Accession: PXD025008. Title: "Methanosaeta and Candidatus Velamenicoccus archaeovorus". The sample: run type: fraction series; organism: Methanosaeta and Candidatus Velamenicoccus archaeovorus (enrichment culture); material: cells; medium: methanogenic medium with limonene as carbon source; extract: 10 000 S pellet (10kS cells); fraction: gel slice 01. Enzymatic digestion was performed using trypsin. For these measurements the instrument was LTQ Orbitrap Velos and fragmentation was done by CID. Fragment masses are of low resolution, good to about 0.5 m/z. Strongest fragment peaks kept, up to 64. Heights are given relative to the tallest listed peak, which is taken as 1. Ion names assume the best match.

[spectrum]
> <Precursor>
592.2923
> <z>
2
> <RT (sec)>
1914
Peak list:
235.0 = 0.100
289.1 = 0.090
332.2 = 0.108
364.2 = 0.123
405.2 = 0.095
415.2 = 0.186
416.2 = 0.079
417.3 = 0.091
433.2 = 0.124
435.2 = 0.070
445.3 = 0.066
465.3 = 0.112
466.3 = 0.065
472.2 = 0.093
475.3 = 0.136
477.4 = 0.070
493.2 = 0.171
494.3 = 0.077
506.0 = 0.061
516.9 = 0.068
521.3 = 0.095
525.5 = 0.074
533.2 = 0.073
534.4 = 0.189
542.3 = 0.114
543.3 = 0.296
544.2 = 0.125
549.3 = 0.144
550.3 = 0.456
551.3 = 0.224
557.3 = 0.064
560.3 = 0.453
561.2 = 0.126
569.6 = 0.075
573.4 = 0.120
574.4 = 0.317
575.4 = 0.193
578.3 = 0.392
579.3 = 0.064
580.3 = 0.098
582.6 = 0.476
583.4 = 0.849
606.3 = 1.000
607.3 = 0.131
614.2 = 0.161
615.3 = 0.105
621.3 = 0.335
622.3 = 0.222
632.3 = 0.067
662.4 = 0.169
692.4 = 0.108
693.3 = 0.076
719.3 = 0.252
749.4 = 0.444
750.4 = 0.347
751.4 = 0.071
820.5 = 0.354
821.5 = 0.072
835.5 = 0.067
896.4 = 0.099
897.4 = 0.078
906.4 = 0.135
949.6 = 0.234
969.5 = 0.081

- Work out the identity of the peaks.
  235.0 -> b2; 364.2 -> b3; 417.3 -> y3-H2O; 435.2 -> y3; 465.3 -> b4; 475.3 -> y8^2; 549.3 -> y4; 560.3 -> b5-H2O; 561.2 -> b5-H2O isotope; 578.3 -> b5; 579.3 -> b5 isotope; 583.4 -> prec-H2O^2; 606.3 -> y5; 607.3 -> y5 isotope; 719.3 -> y6; 749.4 -> b7; 820.5 -> y7; 821.5 -> y7 isotope; 896.4 -> b8; 949.6 -> y8

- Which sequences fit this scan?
  YAETLGNM[+15.9949]LR
Match confidence: almost certain

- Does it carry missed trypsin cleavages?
  No, none.